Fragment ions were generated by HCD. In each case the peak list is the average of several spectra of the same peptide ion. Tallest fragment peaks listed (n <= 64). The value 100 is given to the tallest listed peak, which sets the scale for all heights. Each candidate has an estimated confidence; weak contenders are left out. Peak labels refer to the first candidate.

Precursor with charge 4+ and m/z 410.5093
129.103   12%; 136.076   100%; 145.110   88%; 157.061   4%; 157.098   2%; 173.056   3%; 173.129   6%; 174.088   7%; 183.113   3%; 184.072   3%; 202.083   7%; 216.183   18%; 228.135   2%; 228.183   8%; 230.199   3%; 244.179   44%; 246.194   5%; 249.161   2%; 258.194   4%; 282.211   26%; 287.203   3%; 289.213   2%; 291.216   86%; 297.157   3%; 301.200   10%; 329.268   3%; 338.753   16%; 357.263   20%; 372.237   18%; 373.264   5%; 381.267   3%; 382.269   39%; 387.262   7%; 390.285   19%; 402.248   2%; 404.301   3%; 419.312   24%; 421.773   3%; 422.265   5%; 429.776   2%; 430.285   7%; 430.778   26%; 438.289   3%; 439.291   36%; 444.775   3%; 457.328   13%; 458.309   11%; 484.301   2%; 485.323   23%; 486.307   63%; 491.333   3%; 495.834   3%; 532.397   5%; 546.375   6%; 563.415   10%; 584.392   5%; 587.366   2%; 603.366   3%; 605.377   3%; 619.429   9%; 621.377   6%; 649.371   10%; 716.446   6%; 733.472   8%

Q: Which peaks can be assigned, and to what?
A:
291.216,y1+ +K(itraq4)
563.415,y2+ +K(itraq4)
282.211,y2++
338.753,y3++ +I
382.269,y4++ +S
439.291,y5++ +N
495.834,y6++ +L
244.179,b1+ +(itraq4)-V
357.263,b2+ +L
486.307,b3+ +E
649.371,b4+ +Y
373.264,y4-H2O++
430.285,y5-H2O++
430.778,y5-NH3++
216.183,a1+
329.268,a2+
458.309,a3+
621.377,a4+
174.088,int NS-CO
184.072,int NS-H2O
202.083,int NS
228.135,int LN
587.366,int NSIK(itraq4)
136.076,immonium Y
145.110,intact tag

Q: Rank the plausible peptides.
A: (itraq4)-VLEYLNSIK(itraq4)K(itraq4), confident, 99%